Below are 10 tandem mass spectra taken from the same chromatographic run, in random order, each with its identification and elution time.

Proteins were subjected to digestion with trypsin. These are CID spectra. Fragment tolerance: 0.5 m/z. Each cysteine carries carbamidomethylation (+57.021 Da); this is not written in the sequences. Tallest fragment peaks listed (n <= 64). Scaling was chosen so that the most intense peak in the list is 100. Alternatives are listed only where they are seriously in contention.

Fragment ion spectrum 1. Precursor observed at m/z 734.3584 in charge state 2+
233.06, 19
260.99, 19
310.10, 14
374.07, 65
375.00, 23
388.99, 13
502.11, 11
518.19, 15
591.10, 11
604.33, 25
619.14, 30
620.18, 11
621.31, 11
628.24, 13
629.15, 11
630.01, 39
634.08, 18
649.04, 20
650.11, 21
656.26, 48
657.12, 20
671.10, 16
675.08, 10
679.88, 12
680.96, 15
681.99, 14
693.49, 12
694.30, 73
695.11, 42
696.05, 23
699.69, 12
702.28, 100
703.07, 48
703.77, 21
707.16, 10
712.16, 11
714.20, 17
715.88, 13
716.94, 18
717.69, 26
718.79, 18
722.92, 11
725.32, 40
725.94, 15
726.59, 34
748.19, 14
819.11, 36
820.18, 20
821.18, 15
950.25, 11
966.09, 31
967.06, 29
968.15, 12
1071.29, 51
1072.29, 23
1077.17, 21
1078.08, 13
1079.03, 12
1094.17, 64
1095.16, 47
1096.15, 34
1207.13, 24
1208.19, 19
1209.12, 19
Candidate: M(+15.99)LIQM(+15.99)AETELEK
Estimated probability: 0.99
Ion assignments:
233.06,a2
260.99,b2
374.07,b3
375.00,b3 13C
388.99,y3
502.11,b4
518.19,y4
619.14,y5
620.18,y5 13C
649.04,b5
725.32,p-H2O 2+
748.19,y6
819.11,y7
820.18,y7 13C
950.25,b8
966.09,y8
1077.17,y9-NH3
1078.08,y9-NH3 13C
1094.17,y9
1095.16,y9 13C
1207.13,y10
1208.19,y10 13C
RT: 48.0 min

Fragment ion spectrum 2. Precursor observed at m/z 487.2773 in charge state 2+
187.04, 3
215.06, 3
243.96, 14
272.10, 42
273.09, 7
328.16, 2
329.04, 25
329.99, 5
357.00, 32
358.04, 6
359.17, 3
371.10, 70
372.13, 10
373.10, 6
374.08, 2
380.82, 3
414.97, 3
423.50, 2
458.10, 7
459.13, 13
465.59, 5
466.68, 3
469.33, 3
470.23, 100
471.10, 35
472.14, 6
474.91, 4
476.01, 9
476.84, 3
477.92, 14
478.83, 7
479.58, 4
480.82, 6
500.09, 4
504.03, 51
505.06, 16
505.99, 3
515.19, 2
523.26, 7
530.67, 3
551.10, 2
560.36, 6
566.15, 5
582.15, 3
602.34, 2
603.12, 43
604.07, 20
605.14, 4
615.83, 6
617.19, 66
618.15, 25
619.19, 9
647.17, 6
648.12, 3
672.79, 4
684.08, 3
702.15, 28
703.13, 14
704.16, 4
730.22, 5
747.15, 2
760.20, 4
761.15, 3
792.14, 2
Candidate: AGDLFVVPR
Estimated probability: 0.99
Ion assignments:
243.96,b3
272.10,y2
329.04,a4
357.00,b4
358.04,b4 13C
371.10,y3
372.13,y3 13C
470.23,y4
471.10,y4 13C
477.92,p-H2O 2+
504.03,b5
505.06,b5 13C
603.12,b6
604.07,b6 13C
617.19,y5
618.15,y5 13C
702.15,b7
703.13,b7 13C
730.22,y6
RT: 49.2 min

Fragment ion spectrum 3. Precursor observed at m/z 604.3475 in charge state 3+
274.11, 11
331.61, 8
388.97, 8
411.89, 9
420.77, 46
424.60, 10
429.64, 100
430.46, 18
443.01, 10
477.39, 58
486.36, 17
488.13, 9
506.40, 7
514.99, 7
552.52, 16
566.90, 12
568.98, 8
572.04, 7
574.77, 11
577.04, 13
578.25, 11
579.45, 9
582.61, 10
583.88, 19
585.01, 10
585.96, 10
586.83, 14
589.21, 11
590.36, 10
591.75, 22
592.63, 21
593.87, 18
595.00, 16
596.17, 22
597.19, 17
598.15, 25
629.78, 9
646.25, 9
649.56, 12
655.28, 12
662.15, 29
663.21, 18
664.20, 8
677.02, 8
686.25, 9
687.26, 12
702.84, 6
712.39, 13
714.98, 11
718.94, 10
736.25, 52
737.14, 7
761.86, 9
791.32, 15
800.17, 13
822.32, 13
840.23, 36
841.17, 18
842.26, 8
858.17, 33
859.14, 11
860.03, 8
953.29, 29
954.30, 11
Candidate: VIGTLLGSVLPDGTVDVR
Estimated probability: 0.99
Ion assignments:
274.11,y2
388.97,y3
420.77,b9 2+
429.64,y8 2+
477.39,b10 2+
486.36,y9 2+
488.13,y4
572.04,y5-NH3
589.21,y5
646.25,y6
662.15,b14 2+
702.84,b15-H2O 2+
840.23,b9
841.17,b9 13C
858.17,y8
859.14,y8 13C
953.29,b10
954.30,b10 13C
RT: 75.1 min

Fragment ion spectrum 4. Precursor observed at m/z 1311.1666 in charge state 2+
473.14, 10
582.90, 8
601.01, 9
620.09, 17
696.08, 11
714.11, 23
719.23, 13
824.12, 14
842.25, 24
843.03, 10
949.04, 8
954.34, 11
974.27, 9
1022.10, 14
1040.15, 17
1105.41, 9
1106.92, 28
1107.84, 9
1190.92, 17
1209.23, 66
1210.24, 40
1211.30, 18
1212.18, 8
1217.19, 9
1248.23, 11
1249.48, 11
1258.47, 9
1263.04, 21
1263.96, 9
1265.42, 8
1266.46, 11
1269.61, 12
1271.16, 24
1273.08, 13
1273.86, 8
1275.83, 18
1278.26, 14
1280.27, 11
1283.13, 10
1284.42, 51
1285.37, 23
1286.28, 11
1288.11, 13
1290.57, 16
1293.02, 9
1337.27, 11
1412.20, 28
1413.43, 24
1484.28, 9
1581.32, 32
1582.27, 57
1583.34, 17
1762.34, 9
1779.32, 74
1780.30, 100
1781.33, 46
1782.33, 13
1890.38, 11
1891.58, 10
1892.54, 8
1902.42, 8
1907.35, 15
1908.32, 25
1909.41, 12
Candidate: IETQEIQPTPFQPYTEVFGIQR
Estimated probability: 0.99
Ion assignments:
473.14,y4
582.90,b5-H2O
601.01,b5
620.09,y5
696.08,b6-H2O
714.11,b6
719.23,y6
824.12,b7-H2O
842.25,b7
949.04,y8
954.34,y16 2+
1022.10,b9-H2O
1040.15,b9
1209.23,y10
1210.24,y10 13C
1266.46,b11-H2O
1284.42,b11
1285.37,b11 13C
1337.27,y11
1581.32,y13
RT: 75.9 min

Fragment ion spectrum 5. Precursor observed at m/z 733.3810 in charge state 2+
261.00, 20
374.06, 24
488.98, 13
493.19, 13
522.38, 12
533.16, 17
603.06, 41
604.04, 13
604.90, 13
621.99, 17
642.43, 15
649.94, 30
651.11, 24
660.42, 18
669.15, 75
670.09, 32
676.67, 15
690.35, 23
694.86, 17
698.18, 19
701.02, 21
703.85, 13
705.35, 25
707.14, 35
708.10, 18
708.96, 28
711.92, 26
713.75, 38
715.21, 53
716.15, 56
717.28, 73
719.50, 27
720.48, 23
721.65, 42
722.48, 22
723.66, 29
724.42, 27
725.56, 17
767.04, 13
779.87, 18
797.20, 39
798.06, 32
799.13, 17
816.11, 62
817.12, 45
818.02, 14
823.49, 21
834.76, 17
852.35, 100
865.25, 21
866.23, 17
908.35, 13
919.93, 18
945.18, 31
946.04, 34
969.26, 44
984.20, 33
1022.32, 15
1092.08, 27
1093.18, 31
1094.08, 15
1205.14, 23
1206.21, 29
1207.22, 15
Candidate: IFLFEFPFYSR
Estimated probability: 0.99
Ion assignments:
261.00,b2
374.06,b3
493.19,a4
603.06,y9 2+
649.94,b5
669.15,y5
670.09,y5 13C
676.67,y10 2+
797.20,b6
816.11,y6
945.18,y7
1092.08,y8
RT: 89.9 min

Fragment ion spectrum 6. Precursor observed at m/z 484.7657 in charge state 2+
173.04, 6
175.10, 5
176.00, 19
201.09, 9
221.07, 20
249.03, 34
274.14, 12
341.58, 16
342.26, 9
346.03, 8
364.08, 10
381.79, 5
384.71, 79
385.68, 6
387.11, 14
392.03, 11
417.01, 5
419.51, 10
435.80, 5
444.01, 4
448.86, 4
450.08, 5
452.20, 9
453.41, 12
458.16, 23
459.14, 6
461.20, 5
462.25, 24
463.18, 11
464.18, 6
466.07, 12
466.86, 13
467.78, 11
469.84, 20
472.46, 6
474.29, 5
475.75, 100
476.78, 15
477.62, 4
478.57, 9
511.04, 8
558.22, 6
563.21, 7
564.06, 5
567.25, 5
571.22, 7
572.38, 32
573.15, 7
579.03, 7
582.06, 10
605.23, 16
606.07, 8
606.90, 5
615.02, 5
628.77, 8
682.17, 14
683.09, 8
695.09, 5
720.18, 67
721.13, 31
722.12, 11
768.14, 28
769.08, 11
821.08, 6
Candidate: FTDFALVR
Estimated probability: 0.98
Ion assignments:
175.10,y1
221.07,a2
249.03,b2
274.14,y2
346.03,b3-H2O
364.08,b3
387.11,y3
458.16,y4
459.14,y4 13C
475.75,p-H2O 2+
511.04,b4
582.06,b5
605.23,y5
606.07,y5 13C
695.09,b6
720.18,y6
721.13,y6 13C
RT: 50.9 min

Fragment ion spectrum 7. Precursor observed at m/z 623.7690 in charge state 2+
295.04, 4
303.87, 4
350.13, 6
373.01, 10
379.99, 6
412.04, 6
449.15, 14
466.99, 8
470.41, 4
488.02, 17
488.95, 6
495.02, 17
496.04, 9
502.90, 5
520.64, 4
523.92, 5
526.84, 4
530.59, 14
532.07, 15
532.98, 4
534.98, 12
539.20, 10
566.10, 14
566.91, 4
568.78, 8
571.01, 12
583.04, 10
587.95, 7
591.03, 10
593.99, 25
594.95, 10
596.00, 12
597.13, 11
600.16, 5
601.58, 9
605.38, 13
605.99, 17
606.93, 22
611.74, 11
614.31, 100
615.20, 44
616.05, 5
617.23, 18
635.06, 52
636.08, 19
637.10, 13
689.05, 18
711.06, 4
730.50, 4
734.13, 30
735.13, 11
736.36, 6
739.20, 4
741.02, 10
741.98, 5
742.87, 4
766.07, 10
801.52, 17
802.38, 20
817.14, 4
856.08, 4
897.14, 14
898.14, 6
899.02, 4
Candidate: EGYYVM(+15.99)DPEK
Estimated probability: 0.99
Ion assignments:
350.13,b3
373.01,y3
449.15,y7 2+
488.02,y4
488.95,y4 13C
495.02,b4-H2O
530.59,y8 2+
593.99,b5-H2O
594.95,b5-H2O 13C
614.31,p-H2O 2+
635.06,y5
636.08,y5 13C
734.13,y6
735.13,y6 13C
741.02,b6-H2O
741.98,b6-H2O 13C
856.08,b7-H2O
897.14,y7
898.14,y7 13C
RT: 30.6 min

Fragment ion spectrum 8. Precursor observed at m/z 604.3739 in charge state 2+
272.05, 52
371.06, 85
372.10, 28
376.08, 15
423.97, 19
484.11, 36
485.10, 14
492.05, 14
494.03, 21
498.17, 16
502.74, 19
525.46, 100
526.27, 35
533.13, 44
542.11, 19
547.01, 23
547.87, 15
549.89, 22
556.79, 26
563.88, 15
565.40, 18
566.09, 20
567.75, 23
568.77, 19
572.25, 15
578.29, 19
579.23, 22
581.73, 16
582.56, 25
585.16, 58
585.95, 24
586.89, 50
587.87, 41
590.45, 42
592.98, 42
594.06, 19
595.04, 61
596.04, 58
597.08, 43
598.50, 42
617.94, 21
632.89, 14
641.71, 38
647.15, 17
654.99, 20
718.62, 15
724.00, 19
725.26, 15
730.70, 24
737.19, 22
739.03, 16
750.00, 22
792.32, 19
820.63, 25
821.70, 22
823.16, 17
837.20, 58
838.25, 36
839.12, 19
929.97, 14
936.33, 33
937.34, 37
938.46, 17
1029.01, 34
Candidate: ASPLEIILVPR
Estimated probability: 0.99
Ion assignments:
272.05,y2
371.06,y3
372.10,y3 13C
484.11,y4
485.10,y4 13C
498.17,b5
525.46,y9 2+
595.04,p-H2O 2+
837.20,b8
838.25,b8 13C
936.33,b9
RT: 70.3 min

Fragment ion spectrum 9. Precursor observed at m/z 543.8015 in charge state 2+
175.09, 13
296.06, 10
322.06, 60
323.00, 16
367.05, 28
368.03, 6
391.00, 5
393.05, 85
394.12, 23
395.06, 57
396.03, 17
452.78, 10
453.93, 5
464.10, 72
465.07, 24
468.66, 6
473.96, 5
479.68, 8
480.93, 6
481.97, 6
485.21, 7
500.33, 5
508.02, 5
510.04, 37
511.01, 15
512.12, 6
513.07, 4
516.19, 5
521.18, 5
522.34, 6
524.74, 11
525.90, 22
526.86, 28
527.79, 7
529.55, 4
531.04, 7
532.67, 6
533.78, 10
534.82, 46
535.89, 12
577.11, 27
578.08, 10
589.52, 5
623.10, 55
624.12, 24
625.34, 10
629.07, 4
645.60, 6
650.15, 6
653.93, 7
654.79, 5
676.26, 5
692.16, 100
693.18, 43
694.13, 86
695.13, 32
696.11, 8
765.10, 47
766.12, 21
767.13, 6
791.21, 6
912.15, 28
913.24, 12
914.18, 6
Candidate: (-17.03)-QALVDLAAFR
Estimated probability: 0.99
Ion assignments:
175.09,y1
296.06,b3
322.06,y2
367.05,a4
393.05,y3
394.12,y3 13C
395.06,b4
452.78,y8 2+
464.10,y4
465.07,y4 13C
510.04,b5
511.01,b5 13C
534.82,p-H2O 2+
577.11,y5
578.08,y5 13C
623.10,b6
624.12,b6 13C
676.26,b7-H2O
692.16,y6
693.18,y6 13C
694.13,b7
695.13,b7 13C
765.10,b8
766.12,b8 13C
791.21,y7
912.15,b9
913.24,b9 13C
RT: 80.1 min

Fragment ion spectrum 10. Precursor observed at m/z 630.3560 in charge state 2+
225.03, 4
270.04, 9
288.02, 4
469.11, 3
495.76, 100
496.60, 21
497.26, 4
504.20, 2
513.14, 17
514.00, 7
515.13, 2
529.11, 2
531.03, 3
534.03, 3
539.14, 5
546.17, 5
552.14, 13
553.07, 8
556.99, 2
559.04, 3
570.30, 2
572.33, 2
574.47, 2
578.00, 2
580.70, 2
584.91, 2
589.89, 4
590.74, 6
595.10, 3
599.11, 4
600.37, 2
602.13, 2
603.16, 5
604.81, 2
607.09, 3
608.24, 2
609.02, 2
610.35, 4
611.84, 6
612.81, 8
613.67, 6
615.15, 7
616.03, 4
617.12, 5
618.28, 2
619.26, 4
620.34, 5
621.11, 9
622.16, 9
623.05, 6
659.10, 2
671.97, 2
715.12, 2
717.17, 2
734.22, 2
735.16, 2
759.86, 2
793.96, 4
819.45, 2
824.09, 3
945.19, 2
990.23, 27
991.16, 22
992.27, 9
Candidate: GVIPVSSCLTVK
Estimated probability: 0.95
Ion assignments:
270.04,b3
495.76,y9 2+
552.14,y10 2+
603.16,y5-NH3
620.34,y5
621.11,p-H2O 2+
622.16,b7-H2O
990.23,y9
RT: 48.6 min